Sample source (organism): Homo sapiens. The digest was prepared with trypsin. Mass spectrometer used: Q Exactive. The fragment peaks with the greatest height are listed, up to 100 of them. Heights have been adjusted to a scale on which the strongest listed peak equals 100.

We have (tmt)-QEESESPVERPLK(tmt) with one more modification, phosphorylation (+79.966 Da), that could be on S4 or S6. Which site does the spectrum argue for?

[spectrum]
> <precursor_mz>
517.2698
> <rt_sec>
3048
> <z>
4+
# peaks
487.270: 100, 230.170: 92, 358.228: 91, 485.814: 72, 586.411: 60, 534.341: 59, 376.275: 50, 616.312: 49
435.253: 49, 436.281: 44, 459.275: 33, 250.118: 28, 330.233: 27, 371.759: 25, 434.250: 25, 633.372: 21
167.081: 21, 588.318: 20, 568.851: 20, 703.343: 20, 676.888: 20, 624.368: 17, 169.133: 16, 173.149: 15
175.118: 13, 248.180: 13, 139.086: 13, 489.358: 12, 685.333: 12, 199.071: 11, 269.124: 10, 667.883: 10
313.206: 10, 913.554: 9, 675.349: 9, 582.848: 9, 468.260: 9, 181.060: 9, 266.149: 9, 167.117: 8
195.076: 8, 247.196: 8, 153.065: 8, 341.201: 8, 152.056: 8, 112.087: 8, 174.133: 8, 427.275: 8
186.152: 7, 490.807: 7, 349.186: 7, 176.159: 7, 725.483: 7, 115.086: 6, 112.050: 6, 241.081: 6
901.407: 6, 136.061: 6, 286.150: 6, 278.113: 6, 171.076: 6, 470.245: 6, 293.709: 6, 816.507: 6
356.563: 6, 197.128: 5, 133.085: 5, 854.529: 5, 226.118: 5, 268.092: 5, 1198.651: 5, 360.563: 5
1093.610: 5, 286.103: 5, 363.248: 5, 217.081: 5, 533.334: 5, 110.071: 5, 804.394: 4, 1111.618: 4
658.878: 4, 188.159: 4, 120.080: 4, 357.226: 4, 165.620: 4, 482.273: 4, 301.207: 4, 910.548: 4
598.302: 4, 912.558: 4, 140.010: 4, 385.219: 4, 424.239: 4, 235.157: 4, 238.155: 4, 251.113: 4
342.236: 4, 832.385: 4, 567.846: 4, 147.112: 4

Modified at S6: (tmt)-QEESES(ph)PVERPLK(tmt). S6, not S4, is consistent with b4 at 703.343 and b5 at 832.385.

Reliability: secure, 99%
Annotated peaks:
112.087,Imm-R-NH3
169.133,int(PV-CO)
197.128,int(PV)
199.071,int(ES-H2O)
217.081,int(ES)
230.170,cleaved tag
286.150,int(ER)
293.709,y3^2
330.233,a1
356.563,y7^3
358.228,b1
363.248,y4-NH3^2
371.759,y4^2
376.275,y1
385.219,int(VER)
427.275,y5-H2O^2
436.281,y5^2
459.275,a2
470.245,b2-NH3
482.273,int(PVER)
485.814,y6^2
487.270,b2
489.358,y2
534.341,y7^2
568.851,y8-H3PO4^2
586.411,y3
588.318,a3
598.302,b3-H2O
616.312,b3
633.372,y9-H3PO4^2
675.349,a4
676.888,y10-H3PO4^2
685.333,b4-H2O
703.343,b4
725.483,y4-NH3
804.394,a5
832.385,b5
854.529,y5-NH3
901.407,b6-H3PO4